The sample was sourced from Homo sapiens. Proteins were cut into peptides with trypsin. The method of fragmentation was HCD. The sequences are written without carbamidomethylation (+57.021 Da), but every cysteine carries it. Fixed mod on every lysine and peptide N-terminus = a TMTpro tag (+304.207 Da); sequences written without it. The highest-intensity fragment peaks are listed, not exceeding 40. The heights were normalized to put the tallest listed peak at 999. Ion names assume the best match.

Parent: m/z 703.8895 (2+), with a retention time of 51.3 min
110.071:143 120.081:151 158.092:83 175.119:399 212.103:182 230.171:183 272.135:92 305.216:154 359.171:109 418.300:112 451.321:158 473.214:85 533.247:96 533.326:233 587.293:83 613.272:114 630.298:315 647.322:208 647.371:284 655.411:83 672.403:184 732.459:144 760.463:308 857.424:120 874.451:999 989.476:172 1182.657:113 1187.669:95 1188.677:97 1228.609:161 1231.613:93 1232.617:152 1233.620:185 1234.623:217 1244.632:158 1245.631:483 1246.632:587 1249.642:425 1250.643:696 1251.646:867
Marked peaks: y1 at 175.119 | y5 at 647.322 | y7 at 874.451 | y8 at 989.476 | b1 at 418.300 | b2 at 533.326 | b3 at 647.371 | b4 at 760.463 | y1-NH3 at 158.092 | y2-NH3 at 272.135 | y4-NH3 at 533.247 | y5-NH3 at 630.298 | y7-NH3 at 857.424 | a4 at 732.459 | internal-PNF at 359.171 | internal-PNFN at 473.214 | imm. F at 120.081 | tag ion at 305.216
ID: LDNLPNFNR, high, 99%
Molecular formula: C56[13C]7H100N16[15N]2O18; Theoretical neutral mass: 1405.7639 Da; Precursor error: +0.4 ppm; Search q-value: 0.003; Measured neutral mass: 1405.764 Da; Residues the ladder does not order: P5-N8